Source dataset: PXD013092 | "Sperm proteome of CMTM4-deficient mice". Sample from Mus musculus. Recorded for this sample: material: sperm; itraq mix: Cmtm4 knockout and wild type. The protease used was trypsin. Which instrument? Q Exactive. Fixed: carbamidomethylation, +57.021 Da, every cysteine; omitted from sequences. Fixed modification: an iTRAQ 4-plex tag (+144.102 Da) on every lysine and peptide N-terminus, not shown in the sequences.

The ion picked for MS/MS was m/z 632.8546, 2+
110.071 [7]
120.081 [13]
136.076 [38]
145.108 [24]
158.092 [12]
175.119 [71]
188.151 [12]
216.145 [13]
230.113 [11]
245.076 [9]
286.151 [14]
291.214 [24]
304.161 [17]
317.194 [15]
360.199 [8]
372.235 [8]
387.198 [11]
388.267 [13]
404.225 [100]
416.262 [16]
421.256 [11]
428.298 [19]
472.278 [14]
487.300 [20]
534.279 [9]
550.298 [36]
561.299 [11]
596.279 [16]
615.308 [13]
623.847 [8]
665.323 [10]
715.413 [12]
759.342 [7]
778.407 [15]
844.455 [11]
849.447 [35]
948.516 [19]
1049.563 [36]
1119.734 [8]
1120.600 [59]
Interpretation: ATVALDEVFR
Probability: 99%
PTMs: only the fixed ones; Chemical formula: C54[13C]3H93N14[15N]O17; Monoisotopic mass: 1263.6945 Da; Cleavages seen: 8 of 9; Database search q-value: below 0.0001; Protein match: Rab11 family-interacting protein 5 (Rab11fip5, Q8R361); Species: Mus musculus; Measured neutral mass: 1263.695 Da
Fragment annotation:
175.119	y1+ +R
421.256	y3+ +VF
550.298	y4+ +E
665.323	y5+ +D
778.407	y6+ +L
849.447	y7+ +A
948.516	y8+ +V
1049.563	y9+ +T
216.145	b1+ +A
317.194	b2+ +T
416.262	b3+ +V
487.300	b4+ +A
715.413	b6+ +LD
844.455	b7+ +E
158.092	y1-NH3+
404.225	y3-NH3+
188.151	a1+
388.267	a3+
623.847	precursor-H2O++
245.076	internal DE
120.081	F immonium
145.108	whole tag